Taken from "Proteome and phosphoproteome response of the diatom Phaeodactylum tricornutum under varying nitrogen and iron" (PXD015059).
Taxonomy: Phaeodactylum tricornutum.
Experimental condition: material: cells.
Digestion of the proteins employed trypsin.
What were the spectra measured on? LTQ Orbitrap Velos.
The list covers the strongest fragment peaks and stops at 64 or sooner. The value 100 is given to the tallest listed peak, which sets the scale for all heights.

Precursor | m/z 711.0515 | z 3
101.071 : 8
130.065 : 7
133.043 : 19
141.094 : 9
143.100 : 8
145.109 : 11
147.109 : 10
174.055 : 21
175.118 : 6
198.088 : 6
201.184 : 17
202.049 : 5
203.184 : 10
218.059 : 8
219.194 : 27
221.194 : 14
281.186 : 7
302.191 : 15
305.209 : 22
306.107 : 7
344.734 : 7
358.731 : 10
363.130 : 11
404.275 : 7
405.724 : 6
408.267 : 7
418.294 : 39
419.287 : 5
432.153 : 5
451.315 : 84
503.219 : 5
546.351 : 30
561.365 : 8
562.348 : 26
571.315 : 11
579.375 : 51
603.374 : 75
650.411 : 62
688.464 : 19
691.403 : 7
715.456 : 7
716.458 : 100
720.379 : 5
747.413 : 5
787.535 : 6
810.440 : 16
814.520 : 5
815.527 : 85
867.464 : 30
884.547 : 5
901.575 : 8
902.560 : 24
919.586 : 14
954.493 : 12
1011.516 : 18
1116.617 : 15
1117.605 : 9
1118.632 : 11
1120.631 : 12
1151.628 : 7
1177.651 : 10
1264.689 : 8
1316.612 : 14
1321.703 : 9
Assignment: [+304.2054]-LQGIVSW[+31.9898]GSGC[+57.0215]AQK[+304.2054]
Reliability: 90%
Chemical formula: C78[13C]14H151N25[15N]2O28S
Monoisotopic mass: 2130.1353 Da
Mass error: -1.2 ppm
Share of listed intensity explained: 72%
Cleavages seen: 13 of 13
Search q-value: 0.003
Protein match: Serine protease 1 (PRSS1, P00760)
Order taken from the database: none
Fragment ions: y1 451.315, y2 579.375, y3 650.411, y4 810.440, y4^2+ 405.724, y5 867.464, y6 954.493, y7 1011.516, y9 1316.612, b1 418.294, b2 546.351, b3 603.374, b4 716.458, b5 815.527, b6 902.560, b7 1120.631, b8 1177.651, b9 1264.689, b10 1321.703, y2-H2O 561.365, y2-NH3 562.348, b6-H2O 884.547, a4 688.464, a5 787.535, internal GC[+57.0215] 218.059, internal SW[+31.9898] 306.107, internal SW[+31.9898]G 363.130, Imm-Q 101.071, Imm-C(cam) 133.043, cleaved tag 305.209